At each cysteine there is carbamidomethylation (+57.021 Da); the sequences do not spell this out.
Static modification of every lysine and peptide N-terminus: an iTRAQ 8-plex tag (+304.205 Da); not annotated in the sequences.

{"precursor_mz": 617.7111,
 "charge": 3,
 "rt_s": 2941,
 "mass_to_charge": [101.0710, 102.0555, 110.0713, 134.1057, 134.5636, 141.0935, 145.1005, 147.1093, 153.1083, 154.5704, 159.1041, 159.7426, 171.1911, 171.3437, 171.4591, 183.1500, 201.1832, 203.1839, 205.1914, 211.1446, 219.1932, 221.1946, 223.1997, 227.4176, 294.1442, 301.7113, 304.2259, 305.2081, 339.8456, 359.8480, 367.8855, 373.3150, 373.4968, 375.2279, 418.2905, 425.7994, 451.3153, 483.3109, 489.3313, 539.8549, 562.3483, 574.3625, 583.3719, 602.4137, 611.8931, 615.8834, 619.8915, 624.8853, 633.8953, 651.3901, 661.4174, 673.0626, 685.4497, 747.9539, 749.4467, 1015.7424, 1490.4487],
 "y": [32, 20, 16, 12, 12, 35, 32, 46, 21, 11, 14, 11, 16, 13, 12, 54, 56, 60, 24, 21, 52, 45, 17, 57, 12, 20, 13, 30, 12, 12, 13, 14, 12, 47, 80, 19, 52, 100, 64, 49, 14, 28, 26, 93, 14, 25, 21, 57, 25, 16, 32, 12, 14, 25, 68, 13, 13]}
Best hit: IALM[Oxidation]PLLQAEK (confident)
Mass error: -2.5 ppm; Matched intensity: 28%
Fragment annotation: {"Imm-Q": 101.0710, "Imm-E": 102.0555, "tag ion": 305.2081, "b1": 418.2905, "y1": 451.3153, "b2": 489.3313, "y2-H2O": 562.3483, "b3": 602.4137, "y3": 651.3901, "b4-CH4SO": 685.4497, "b4": 749.4467}

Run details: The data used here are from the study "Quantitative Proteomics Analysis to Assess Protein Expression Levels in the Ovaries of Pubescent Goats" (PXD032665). The material is from Capra hircus. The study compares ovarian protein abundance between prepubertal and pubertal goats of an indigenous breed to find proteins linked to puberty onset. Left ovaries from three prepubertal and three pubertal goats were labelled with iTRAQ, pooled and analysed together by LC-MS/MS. Experimental condition: strain: Anhui white goat; material: ovary; itraq mix: prepubertal and pubertal ovaries. The proteins underwent trypsin digestion. Run on Q Exactive HF.